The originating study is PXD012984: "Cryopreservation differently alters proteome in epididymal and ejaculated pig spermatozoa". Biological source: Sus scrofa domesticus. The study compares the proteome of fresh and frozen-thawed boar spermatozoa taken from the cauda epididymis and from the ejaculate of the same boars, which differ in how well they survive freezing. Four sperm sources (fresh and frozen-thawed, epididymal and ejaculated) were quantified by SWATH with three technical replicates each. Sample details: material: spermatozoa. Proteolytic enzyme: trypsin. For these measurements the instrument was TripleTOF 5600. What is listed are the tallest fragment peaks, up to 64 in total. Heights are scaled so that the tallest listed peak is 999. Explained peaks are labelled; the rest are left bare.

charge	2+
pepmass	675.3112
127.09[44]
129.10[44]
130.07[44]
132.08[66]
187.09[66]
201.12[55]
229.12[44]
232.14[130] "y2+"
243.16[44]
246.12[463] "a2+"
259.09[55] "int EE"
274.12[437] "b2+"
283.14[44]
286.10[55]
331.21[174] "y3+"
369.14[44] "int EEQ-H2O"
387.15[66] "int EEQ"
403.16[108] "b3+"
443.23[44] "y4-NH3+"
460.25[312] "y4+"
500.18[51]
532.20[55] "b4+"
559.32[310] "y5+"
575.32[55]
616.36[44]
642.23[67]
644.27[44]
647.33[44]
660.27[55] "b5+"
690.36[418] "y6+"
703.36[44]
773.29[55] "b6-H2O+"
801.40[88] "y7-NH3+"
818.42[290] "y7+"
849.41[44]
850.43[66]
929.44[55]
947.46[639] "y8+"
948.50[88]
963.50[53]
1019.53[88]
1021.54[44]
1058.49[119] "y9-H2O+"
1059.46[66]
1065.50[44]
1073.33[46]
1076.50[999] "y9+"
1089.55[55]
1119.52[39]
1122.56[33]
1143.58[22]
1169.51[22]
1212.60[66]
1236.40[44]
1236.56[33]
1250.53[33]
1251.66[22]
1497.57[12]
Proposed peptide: SWEEQMVEVGR
Confidence: secure
Other candidates: none
Molecular formula: C57H88N16O20S
Theoretical neutral mass: 1348.6082 Da
Share of listed intensity explained: 73%
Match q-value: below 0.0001